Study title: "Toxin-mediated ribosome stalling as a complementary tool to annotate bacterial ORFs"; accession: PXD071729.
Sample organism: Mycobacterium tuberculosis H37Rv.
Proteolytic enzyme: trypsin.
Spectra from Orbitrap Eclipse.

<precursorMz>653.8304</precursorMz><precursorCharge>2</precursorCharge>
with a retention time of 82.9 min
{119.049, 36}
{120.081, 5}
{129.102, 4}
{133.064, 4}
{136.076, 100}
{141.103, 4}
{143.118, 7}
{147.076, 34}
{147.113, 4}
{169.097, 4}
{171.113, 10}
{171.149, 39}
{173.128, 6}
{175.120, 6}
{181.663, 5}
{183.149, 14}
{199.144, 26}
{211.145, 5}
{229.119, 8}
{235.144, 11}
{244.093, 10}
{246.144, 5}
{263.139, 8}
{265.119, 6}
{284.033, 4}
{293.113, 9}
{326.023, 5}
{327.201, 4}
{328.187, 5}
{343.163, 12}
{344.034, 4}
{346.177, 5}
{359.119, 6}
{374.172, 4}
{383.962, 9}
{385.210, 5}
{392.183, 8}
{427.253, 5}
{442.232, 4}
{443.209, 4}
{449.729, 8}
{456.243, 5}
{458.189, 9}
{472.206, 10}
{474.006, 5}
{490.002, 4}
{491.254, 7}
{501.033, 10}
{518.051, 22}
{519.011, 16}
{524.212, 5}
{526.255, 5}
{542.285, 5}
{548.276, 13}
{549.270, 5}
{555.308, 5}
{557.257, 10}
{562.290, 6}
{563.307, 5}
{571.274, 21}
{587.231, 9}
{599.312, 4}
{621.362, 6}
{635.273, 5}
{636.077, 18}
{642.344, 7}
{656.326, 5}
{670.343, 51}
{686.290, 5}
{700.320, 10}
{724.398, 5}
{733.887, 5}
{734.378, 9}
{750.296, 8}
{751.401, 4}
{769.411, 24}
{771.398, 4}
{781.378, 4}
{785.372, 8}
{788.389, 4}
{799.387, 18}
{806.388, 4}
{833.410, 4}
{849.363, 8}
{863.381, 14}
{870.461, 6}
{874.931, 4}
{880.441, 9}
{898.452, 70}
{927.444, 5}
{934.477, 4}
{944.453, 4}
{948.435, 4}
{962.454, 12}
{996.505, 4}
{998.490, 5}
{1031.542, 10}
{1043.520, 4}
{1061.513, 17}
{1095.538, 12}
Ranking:
1. VVLDDGAVEYVAG (confidence 0.99)
Modifications: none; Elemental formula: C58H91N13O21; Error: +0.8 ppm; Intensity explained: 44%; Backbone bonds with an ion: 9 of 12; Protein match: 3-hydroxyacyl-thioester dehydratase Y (htdY, I6YBZ8); Location: 278-290; Species: Mycobacterium tuberculosis; Neutral mass: 1305.646 Da; Stretches of unproven order: L3-D4, A12-G13
Peak annotations:
ion	m/z
y2 +AG	147.08
y3 +V	246.14
b2 +VV	199.14
b4 +LD	427.25
b5 +D	542.29
b6 +G	599.31
b7 +A	670.34
b8 +V	769.41
b9 +E	898.45
b10 +Y	1061.51
b8-H2O	751.40
b9-H2O	880.44
b10-H2O	1043.52
a2	171.15
a7	642.34
a9	870.46
int. DGA	244.09
int. VLD	328.19
int. DGAV	343.16
int. DDGA	359.12
int. VEY-H2O	374.17
int. VEY	392.18
imm(Y)	136.08